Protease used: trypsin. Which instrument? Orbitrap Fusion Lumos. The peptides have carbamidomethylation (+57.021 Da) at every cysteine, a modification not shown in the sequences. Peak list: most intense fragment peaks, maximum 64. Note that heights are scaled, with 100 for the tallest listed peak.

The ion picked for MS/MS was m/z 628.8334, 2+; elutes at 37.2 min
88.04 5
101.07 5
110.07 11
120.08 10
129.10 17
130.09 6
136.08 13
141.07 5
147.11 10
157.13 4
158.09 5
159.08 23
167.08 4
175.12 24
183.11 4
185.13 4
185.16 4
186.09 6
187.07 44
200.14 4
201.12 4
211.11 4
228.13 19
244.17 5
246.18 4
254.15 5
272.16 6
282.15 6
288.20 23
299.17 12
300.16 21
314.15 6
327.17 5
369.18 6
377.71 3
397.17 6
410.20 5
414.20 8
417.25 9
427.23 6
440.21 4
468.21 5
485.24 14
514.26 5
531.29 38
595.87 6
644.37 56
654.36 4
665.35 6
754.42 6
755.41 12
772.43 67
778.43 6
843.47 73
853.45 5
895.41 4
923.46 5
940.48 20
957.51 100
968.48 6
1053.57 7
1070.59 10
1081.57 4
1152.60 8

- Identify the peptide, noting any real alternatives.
  DALNAQINELR 99%

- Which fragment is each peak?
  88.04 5 a(1)
101.07 5 immonium Q
110.07 11 ?
120.08 10 ?
129.10 17 ?
130.09 6 ?
136.08 13 ?
141.07 5 ?
147.11 10 ?
157.13 4 internal-AL-28
158.09 5 y(1)-17
159.08 23 a(2)
167.08 4 ?
175.12 24 y(1)
183.11 4 ?
185.13 4 internal-AL
185.16 4 ?
186.09 6 internal-NA
187.07 44 b(2)
200.14 4 internal-LN-28
201.12 4 ?
211.11 4 ?
228.13 19 internal-LN
244.17 5 ?
246.18 4 ?
254.15 5 ?
272.16 6 a(3)
282.15 6 b(3)-18
288.20 23 y(2)
299.17 12 internal-ALN
300.16 21 b(3)
314.15 6 internal-NAQ
327.17 5 ?
369.18 6 ?
377.71 3 y(6)-18^2+
397.17 6 b(4)-17
410.20 5 ?
414.20 8 b(4)
417.25 9 y(3)
427.23 6 internal-LNAQ
440.21 4 ?
468.21 5 b(5)-17
485.24 14 b(5)
514.26 5 y(4)-17
531.29 38 y(4)
595.87 6 ?
644.37 56 y(5)
654.36 4 ?
665.35 6 ?
754.42 6 y(6)-18
755.41 12 y(6)-17
772.43 67 y(6)
778.43 6 ?
843.47 73 y(7)
853.45 5 ?
895.41 4 ?
923.46 5 ?
940.48 20 y(8)-17
957.51 100 y(8)
968.48 6 ?
1053.57 7 y(9)-17
1070.59 10 y(9)
1081.57 4 ?
1152.60 8 ?

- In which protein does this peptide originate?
  Major outer membrane protein OmpA (PI172_1321, A0AAD1F7C5), residues 264 to 274; the same sequence is also encoded elsewhere (other genes: 11).